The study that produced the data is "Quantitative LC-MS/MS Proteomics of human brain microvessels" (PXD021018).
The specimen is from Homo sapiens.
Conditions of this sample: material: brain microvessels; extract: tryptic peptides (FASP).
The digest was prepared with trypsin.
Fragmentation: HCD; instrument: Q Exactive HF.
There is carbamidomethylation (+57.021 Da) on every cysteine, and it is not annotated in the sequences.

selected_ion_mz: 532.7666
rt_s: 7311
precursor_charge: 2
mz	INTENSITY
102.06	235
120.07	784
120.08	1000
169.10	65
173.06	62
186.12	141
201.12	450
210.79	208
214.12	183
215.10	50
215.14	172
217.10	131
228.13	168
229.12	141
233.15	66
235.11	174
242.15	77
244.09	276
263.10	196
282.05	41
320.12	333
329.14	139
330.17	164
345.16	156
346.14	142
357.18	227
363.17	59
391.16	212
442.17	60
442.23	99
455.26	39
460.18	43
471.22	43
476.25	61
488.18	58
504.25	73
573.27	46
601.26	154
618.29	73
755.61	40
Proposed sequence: FDGALNVDLT (confidence 99%)
Modifications: none
Elemental formula: C47H73N11O17
Calculated monoisotopic mass: 1063.5186 Da
Mass error: +0.1 ppm
Backbone bonds with an ion: 7 of 9
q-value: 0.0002
Observed mass: 1063.519 Da
Termini: one end was not made by the enzyme
Residues the ladder does not order: F1-D2, V7-D8
What each peak is: 102.06: y1-H2O; 120.07: y1; 120.08: immonium F; 173.06: int. DG; 186.12: int. NV-CO; 201.12: int. DL-CO; 214.12: int. NV; 215.10: int. VD; 215.14: y2-H2O; 228.13: int. LN; 229.12: int. DL; 233.15: y2; 235.11: a2; 242.15: int. GAL; 244.09: int. DGA; 263.10: b2; 320.12: b3; 329.14: int. NVD; 330.17: y3-H2O; 357.18: int. DGAL; 363.17: a4; 391.16: b4; 442.23: int. LNVD; 476.25: a5; 504.25: b5; 601.26: b6-NH3; 618.29: b6